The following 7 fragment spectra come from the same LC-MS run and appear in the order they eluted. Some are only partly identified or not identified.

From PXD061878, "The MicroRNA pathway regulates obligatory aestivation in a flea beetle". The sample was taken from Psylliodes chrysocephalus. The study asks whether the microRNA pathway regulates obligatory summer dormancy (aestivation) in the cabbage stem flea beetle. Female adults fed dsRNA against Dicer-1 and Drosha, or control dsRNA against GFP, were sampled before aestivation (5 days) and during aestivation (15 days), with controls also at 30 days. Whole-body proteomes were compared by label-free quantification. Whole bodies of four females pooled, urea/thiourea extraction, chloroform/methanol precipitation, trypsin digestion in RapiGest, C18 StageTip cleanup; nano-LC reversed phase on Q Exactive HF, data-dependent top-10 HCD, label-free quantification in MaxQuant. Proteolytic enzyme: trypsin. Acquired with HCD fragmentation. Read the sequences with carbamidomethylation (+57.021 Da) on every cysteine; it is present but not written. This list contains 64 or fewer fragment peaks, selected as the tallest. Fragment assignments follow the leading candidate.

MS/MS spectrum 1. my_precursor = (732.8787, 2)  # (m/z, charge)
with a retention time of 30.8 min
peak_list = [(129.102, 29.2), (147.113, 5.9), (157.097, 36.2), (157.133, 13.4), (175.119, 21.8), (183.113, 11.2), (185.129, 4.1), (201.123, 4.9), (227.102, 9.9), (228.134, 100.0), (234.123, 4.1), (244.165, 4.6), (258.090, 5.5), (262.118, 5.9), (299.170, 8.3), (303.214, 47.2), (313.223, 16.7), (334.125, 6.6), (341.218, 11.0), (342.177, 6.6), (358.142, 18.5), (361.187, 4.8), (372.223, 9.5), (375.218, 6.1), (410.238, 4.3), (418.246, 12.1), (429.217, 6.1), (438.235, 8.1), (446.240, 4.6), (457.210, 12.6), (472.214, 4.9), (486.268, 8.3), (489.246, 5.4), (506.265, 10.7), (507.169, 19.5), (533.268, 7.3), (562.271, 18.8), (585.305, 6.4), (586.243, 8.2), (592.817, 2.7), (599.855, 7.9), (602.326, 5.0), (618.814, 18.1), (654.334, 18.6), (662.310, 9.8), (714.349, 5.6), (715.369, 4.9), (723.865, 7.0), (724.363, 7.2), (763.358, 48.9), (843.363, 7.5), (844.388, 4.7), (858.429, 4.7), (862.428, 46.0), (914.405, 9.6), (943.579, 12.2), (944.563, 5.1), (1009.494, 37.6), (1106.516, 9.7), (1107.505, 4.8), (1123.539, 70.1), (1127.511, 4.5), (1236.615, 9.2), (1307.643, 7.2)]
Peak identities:
129.102  a2
157.097  b2
157.133  internal AI-CO
175.119  y1
183.113  internal VT-H2O
185.129  internal AI
201.123  internal VT
228.134  b3
234.123  internal NF-CO
262.118  internal NF
299.170  internal AIN
303.214  y2
313.223  a4
341.218  b4
361.187  internal NFV
438.235  b5-NH3
446.240  internal AINF
533.268  y4
562.271  y9 2+
585.305  b6-NH3
602.326  b6
618.814  y10 2+
654.334  y11 2+
662.310  y5
723.865  parent-NH3 2+
724.363  parent-NH3 2+ isotope
763.358  y6
862.428  y7
1009.494  y8
1106.516  y9-NH3
1123.539  y9
1236.615  y10
ID: GVAINFVTEDDKR picked at isotope +1
How sure: very high
Other candidates: none close
Backbone bonds with an ion: 10 of 12 | Organism: Psylliodes chrysocephalus

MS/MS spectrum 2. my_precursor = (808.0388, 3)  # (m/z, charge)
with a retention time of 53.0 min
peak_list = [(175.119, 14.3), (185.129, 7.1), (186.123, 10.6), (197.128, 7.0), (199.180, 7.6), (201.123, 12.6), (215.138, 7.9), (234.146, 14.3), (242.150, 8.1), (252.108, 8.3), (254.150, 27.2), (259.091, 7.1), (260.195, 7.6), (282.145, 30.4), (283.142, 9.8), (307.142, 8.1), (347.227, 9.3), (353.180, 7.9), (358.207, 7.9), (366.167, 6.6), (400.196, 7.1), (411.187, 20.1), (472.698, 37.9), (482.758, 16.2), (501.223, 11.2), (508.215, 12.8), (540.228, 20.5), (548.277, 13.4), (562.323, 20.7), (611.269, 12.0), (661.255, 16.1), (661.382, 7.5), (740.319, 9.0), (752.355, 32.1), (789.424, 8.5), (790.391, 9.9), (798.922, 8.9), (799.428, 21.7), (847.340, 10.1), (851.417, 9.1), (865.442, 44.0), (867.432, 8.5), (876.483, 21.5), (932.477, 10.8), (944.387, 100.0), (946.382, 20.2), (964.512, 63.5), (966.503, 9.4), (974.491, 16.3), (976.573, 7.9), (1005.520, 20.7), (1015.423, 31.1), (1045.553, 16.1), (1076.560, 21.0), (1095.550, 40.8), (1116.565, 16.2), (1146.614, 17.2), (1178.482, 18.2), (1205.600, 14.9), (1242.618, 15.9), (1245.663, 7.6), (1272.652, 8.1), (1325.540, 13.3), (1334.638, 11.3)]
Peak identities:
185.129  b2
307.142  y2
472.698  y7 2+
482.758  b9 2+
501.223  y4
508.215  y8 2+
548.277  b10 2+
661.255  y5
752.355  b7
847.340  y6
865.442  b8
944.387  y7
964.512  b9
1015.423  y8
1095.550  b10
1178.482  y9
1242.618  b11
1325.540  y10
ID: IAEHETALVMFYAPWCGHCK picked at isotope +2
How sure: very high
Other candidates: none close
Backbone bonds with an ion: 12 of 19 | Organism: Psylliodes chrysocephalus

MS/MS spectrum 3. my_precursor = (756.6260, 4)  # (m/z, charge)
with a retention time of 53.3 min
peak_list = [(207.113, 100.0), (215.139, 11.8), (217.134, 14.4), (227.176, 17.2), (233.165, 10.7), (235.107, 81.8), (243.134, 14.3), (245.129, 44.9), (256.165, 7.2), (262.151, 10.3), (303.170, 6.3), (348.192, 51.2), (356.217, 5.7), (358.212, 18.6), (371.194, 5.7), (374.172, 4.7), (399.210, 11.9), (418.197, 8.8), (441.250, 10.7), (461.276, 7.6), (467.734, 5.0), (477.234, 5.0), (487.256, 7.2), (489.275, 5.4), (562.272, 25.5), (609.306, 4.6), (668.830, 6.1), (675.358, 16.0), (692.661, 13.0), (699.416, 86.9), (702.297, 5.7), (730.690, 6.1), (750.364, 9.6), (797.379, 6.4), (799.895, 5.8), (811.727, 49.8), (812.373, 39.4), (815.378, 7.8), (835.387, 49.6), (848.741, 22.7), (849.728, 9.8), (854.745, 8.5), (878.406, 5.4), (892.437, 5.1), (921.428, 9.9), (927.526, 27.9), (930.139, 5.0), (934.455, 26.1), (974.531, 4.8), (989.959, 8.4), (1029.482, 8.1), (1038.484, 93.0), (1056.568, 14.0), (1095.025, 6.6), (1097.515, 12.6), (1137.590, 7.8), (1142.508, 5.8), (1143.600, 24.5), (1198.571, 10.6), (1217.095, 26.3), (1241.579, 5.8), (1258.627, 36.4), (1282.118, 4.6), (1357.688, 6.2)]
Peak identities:
207.113  a2
215.139  internal IE-CO
217.134  internal PF-CO
227.176  internal II
235.107  b2
243.134  internal IE
245.129  internal PF
348.192  b3
356.217  internal IIE
358.212  internal PFI
374.172  internal EPF
399.210  y3
418.197  y6 2+
461.276  b4
467.734  y7 2+
487.256  internal IEPF
562.272  y4
675.358  y5
692.661  y16 3+
811.727  y19 3+
835.387  y6
854.745  y20 3+
892.437  y21 3+
921.428  y14 2+
930.139  y22 3+
934.455  y7
989.959  y15 2+
1029.482  y16-H2O 2+
1038.484  y16 2+
1095.025  y17 2+
1097.515  y8
1198.571  y9
1217.095  y19 2+
ID: SFIIEPFIPHKEQEETYVCIYSHR picked at isotope +1
How sure: very high
Other candidates: none close
Backbone bonds with an ion: 15 of 23 | Organism: Psylliodes chrysocephalus

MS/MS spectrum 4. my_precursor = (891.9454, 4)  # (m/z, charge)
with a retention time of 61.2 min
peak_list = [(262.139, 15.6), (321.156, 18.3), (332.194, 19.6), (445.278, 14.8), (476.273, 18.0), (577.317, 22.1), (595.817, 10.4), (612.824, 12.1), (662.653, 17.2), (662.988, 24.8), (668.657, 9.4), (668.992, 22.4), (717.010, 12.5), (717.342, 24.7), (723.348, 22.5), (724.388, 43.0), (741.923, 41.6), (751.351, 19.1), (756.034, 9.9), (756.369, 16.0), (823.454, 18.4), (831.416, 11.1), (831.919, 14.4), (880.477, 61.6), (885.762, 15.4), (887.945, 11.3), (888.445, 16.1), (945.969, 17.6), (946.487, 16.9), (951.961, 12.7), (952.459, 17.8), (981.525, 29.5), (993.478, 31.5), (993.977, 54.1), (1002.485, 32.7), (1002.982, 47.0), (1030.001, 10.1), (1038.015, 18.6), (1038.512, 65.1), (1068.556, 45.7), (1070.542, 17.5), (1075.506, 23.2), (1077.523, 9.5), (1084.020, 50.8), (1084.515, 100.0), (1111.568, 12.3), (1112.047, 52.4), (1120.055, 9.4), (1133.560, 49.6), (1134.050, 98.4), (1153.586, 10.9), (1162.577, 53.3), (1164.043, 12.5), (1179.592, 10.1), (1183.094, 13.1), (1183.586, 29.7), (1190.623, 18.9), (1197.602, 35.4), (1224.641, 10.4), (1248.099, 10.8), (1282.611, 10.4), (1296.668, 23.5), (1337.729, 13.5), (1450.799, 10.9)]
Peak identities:
262.139  y2
476.273  y4
577.317  y5
595.817  b10 2+
668.657  b18 3+
668.992  b18 3+ isotope
723.348  a6
724.388  y6
751.351  b6
756.034  b20 3+
756.369  b20 3+ isotope
823.454  y7
880.477  y8
951.961  b17 2+
952.459  b17 2+ isotope
981.525  y9
993.478  b18-H2O 2+
993.977  b18-NH3 2+
1002.485  b18 2+
1002.982  b18 2+ isotope
1068.556  y10
1075.506  b19-NH3 2+
1084.020  b19 2+
1084.515  b19 2+ isotope
1133.560  b20 2+
1179.592  y11-H2O
1183.094  b21 2+
1183.586  b21 2+ isotope
1190.623  b10
1197.602  y11
1282.611  b23-NH3 2+
1296.668  y12
ID: VHNERDPTKIPWGEDGATYVVESTGVFTTIDK picked at isotope +3
How sure: very high
Other candidates: none close
Backbone bonds with an ion: 15 of 31 | Organism: Psylliodes chrysocephalus

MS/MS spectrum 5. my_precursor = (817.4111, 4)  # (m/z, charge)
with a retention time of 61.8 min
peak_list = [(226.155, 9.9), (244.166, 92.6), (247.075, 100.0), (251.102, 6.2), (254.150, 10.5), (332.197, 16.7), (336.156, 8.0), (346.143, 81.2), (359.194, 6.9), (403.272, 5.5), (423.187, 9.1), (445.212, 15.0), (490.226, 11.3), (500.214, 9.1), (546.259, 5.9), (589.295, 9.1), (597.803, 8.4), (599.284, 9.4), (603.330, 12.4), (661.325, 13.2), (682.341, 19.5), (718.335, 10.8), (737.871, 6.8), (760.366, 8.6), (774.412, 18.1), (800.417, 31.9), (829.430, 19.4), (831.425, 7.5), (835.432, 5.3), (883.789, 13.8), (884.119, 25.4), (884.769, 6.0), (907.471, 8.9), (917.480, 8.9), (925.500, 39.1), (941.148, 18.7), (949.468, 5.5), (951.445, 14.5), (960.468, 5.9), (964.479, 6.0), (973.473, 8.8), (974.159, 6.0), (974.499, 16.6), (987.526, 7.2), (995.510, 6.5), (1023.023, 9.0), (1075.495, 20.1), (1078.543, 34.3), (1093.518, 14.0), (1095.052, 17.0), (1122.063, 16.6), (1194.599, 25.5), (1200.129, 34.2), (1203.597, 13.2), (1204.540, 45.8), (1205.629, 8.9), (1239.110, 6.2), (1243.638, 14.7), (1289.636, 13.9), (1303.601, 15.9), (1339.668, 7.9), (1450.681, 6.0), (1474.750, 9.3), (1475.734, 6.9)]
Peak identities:
226.155  y2-H2O
244.166  y2
247.075  b2
251.102  internal YS
336.156  internal TAY
346.143  b3
359.194  y3
423.187  internal TAYS
445.212  b4
546.259  b5
589.295  y11-NH3 2+
597.803  y11 2+
599.284  b6-H2O
682.341  internal PQLLDD
800.417  y22 3+
829.430  y23 3+
883.789  y24 3+
884.119  y24 3+ isotope
925.500  y8
941.148  y26 3+
974.159  y27 3+
974.499  y17 2+
1023.023  y18 2+
1095.052  y20 2+
1194.599  y11
1200.129  y22 2+
1243.638  y23 2+
ID: DMVVTAYSPLGSPDRPWAKPGDPQLLDDPK picked at isotope +1
How sure: high
Other candidates: none close
Backbone bonds with an ion: 14 of 29 | Organism: Psylliodes chrysocephalus

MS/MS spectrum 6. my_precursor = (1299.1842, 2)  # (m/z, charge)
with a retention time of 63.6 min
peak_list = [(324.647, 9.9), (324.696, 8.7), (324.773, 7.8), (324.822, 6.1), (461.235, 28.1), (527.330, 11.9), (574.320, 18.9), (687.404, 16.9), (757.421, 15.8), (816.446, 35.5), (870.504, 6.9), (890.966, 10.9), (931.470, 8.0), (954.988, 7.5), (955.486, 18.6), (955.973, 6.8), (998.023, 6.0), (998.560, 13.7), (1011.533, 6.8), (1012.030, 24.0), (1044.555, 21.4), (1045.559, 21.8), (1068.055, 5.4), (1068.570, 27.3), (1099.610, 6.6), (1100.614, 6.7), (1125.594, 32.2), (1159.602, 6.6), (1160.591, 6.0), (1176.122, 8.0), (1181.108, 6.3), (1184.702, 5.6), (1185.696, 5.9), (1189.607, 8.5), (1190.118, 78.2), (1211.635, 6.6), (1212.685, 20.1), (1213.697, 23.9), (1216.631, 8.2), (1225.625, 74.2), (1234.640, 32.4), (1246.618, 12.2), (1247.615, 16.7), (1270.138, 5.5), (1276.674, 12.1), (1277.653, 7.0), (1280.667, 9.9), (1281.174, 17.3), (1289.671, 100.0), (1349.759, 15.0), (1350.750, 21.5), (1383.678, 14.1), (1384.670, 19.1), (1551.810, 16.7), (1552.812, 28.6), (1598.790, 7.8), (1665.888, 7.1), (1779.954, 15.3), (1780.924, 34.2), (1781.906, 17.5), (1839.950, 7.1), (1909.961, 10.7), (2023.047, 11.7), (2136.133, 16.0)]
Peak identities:
461.235  y4
527.330  b4
574.320  y5
687.404  y6
757.421  b6
816.446  y7
870.504  b7
890.966  b15 2+
931.470  y8
955.486  b16 2+
1012.030  b17 2+
1044.555  y9
1045.559  y9 isotope
1068.570  b18 2+
1100.614  b9
1125.594  b19 2+
1159.602  y10
1181.108  b20-H2O 2+
1185.696  a10
1190.118  b20 2+
1211.635  y21-H2O 2+
1213.697  b10
1216.631  b21-H2O 2+
1225.625  b21 2+
1246.618  y11
1247.615  y11 isotope
1289.671  parent-H2O 2+
1350.750  b11
1383.678  y12
1384.670  y12 isotope
1552.812  b13
1665.888  b14
1780.924  b15
1839.950  y16
1909.961  b16
2023.047  b17
2136.133  b18
ID: RKLETELQ[+0.9840]TLHSDLDELLNEAK picked at isotope +1
How sure: moderate
Other candidates: RKLETELQTLHSDLDELLNEAK picked at isotope +2 - very low
A deamidated peptide is hard to tell from a heavier isotope of the unmodified one.
Organism: Psylliodes chrysocephalus

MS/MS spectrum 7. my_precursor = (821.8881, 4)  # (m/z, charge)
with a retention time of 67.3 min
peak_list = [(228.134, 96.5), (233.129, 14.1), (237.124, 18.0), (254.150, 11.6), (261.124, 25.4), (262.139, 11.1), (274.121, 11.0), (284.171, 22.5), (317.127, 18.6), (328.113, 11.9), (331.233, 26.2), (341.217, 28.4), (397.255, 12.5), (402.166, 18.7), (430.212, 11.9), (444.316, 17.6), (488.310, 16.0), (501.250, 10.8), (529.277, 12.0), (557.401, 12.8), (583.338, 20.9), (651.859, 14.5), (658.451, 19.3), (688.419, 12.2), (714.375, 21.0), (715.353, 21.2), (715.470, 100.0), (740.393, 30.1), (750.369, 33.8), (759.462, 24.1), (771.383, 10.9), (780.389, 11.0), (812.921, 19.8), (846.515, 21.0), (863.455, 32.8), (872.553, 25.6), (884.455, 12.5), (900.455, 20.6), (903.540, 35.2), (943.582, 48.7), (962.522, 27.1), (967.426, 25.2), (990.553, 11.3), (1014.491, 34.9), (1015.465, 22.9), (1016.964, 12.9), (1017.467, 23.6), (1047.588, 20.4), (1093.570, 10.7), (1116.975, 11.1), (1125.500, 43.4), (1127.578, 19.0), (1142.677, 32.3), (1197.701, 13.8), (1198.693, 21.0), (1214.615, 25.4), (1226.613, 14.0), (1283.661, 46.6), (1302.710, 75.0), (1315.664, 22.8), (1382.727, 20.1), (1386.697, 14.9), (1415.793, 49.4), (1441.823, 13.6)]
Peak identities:
328.113  b3-H2O
331.233  y3
444.316  y4
557.401  y5
658.451  y6
715.470  y7
846.515  y8
903.540  y9
990.553  y10
1047.588  y11
1093.570  y23-NH3 2+
ID: ESEGCDCLQGFQLTHSLGGGTGSGMGTLLIAK picked at isotope +3
How sure: high
Other candidates: none close
Backbone bonds with an ion: 9 of 31 | Organism: Psylliodes chrysocephalus